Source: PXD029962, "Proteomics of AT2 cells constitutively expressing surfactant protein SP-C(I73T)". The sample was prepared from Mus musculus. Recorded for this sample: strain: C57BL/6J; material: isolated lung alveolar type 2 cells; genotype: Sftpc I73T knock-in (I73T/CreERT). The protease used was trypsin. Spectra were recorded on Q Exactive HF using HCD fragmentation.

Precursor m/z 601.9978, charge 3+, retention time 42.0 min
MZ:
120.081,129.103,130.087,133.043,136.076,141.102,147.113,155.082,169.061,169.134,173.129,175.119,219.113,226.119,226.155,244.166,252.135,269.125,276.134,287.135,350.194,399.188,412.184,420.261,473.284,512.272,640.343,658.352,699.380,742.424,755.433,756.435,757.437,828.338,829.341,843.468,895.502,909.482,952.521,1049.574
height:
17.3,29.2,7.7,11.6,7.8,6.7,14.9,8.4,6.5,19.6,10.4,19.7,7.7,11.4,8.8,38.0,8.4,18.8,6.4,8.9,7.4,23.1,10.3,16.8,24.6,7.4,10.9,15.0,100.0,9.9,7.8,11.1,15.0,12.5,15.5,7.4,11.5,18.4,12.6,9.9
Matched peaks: 175.119 [y1]; 252.135 [internal PPG]; 350.194 [y6^2]; 412.184 [internal PEGQ]; 473.284 [y4]; 640.343 [b7-18]; 658.352 [b7]; 699.380 [y6]; 895.502 [y8]; 909.482 [b10]; 952.521 [y9]; 1049.574 [y10]
Sequence: [+57.0215]-SLGKGSAPPGPVPEGQIR (prob. 20%); alternatively SLGK[+57.0215]GSAPPGPVPEGQIR (prob. 20%)
Measured neutral mass: 1802.972 Da